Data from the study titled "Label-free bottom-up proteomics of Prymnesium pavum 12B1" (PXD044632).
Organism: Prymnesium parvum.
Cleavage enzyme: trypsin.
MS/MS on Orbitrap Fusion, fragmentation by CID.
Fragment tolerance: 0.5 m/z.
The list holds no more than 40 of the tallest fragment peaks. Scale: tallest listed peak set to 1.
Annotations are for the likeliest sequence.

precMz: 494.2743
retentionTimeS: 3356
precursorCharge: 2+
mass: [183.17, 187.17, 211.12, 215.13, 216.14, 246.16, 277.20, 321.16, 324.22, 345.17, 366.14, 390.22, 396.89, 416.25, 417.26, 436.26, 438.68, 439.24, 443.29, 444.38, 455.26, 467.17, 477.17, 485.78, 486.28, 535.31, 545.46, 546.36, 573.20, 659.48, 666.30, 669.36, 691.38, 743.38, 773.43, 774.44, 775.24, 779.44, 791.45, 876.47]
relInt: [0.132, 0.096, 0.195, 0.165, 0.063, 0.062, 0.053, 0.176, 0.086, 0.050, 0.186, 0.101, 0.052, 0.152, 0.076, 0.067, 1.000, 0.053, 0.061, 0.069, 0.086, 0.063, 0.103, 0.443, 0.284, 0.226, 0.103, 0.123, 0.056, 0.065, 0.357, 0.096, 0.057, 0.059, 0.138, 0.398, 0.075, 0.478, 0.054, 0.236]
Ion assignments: y2 at 246.16 | y3 at 345.17 | y4 at 416.25 | y5 at 545.46 | y7 at 773.43 | b2 at 215.13 | b4 at 443.29 | a2 at 187.17
Call: LTDLEAVAR
Certainty: confident, 99%
Formula: C42H74N12O15 | From protein: cystathionine gamma-lyase (AB1Y20_014400, A0AB34IG40) | Neutral mass: 986.534 Da